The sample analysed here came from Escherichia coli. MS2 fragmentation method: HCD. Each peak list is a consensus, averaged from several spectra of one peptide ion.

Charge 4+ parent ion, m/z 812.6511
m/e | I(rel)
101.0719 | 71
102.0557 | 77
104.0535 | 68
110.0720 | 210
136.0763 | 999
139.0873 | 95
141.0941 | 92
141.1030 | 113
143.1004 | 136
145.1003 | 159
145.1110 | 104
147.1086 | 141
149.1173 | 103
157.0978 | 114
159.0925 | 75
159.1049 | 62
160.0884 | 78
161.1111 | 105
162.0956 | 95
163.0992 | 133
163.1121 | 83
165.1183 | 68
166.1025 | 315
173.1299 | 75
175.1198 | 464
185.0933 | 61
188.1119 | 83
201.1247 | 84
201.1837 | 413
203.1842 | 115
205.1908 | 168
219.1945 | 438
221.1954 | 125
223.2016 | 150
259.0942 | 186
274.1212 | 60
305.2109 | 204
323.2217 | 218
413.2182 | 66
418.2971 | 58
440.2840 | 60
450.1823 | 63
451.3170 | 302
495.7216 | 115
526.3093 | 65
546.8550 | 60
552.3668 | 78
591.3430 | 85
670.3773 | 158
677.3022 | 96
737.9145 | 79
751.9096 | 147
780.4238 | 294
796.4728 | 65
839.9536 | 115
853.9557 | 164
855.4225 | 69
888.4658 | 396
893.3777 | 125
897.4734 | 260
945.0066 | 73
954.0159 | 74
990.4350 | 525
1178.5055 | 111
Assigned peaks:
175.1198,y1 +R
450.1823,y3 +C(+57.02)D
677.3022,y5 +NL
893.3777,y7 +SE
990.4350,y8 +P
495.7216,y8++
1178.5055,y10 +ST
591.3430,b4++
670.3773,b6++ +TG
751.9096,b7++ +Y
780.4238,b8++ +G
853.9557,b9++ +F
897.4734,b10++ +S
954.0159,b11++ +L
888.4658,b10-H2O++
945.0066,b11-H2O++
157.0978,internal PS-CO
173.1299,internal SL-CO
185.0933,internal PS
201.1247,internal SL
259.0942,internal EE
274.1212,internal LC(+57.02)
102.0557,immonium E
136.0763,immonium Y
159.0925,immonium W
305.2109,tag ion
Proposed peptides: {"(+304.21)-WK(+304.21)EETGYGFSLYSTPSENLC(+57.02)DR": "high"}
Chemical formula: C130[13C]14H215N35[15N]2O46S
Monoisotopic mass: 3246.5753 Da
Backbone bonds with an ion: 13 of 21
Order taken from the database: W1-E4, T5-G6, S13-T14, S16-E17, N18-L19, C20-D21